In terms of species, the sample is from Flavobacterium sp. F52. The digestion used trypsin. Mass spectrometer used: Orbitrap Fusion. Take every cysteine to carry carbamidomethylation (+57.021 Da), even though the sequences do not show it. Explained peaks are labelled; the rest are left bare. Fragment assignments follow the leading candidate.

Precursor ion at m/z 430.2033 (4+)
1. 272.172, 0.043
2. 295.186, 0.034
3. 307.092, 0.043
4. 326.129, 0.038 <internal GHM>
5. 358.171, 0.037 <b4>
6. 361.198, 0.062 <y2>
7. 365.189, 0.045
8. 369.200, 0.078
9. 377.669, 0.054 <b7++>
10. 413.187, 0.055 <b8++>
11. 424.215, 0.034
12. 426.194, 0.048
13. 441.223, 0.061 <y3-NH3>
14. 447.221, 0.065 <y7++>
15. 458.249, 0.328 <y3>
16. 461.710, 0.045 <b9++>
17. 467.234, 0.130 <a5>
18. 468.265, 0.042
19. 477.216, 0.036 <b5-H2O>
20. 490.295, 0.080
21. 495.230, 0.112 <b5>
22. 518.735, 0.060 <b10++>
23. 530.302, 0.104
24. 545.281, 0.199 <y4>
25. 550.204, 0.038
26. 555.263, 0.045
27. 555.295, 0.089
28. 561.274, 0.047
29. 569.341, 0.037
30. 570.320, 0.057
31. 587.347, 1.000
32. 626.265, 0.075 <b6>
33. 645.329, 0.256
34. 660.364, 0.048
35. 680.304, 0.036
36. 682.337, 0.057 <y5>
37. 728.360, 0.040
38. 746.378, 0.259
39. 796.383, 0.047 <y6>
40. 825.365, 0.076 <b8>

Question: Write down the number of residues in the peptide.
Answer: 15 amino acid residues.

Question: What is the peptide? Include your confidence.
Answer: GDKGHMQAPNHSPWR - confident

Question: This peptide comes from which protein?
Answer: Glycosyl-hydrolase 97 C-terminal, oligomerisation (SAMN02927916_0531, A0ABY0L7G3, Flavobacterium anhuiense), residues 253 to 267; it is shared, with other genes numbering 2.

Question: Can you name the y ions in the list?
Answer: y2, y3, y4, y5, y6 and y7.

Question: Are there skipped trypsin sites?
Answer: Number missed: 1, directly after K3.